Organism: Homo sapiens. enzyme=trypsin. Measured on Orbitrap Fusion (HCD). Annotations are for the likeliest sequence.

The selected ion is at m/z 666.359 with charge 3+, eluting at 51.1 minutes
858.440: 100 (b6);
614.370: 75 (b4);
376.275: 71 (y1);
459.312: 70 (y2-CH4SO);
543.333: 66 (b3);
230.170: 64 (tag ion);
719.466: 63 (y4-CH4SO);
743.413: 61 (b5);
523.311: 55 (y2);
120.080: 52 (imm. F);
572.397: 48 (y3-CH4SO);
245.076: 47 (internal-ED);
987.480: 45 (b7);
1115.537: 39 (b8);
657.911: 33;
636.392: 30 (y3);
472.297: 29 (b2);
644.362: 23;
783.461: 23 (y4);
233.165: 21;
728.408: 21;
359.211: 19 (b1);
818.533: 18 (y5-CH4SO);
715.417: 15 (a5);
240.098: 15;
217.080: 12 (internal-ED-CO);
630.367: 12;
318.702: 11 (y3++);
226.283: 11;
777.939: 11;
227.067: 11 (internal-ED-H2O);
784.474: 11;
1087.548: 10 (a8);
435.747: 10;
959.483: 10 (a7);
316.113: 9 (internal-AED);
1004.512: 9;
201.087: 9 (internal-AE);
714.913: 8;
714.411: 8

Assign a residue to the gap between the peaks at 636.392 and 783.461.
The observed gap, 147.069, agrees with the residue mass of phenylalanine (F), 147.068.

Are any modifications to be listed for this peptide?
Yes, it is modified: a TMT 6/10/11-plex tag on the N-terminus, oxidation on M12 and a TMT 6/10/11-plex tag on K13.

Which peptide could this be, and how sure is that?
* (tmt)-ELAAEDEQVFLM(ox)K(tmt) (confidence 0.99)

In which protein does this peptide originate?
Cytoplasmic dynein 1 light intermediate chain 2 (DYNC1LI2, O43237), residues 353 to 365.

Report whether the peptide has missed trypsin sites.
Count: 0.

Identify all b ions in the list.
b1, b2, b3, b4, b5, b6, b7 and b8.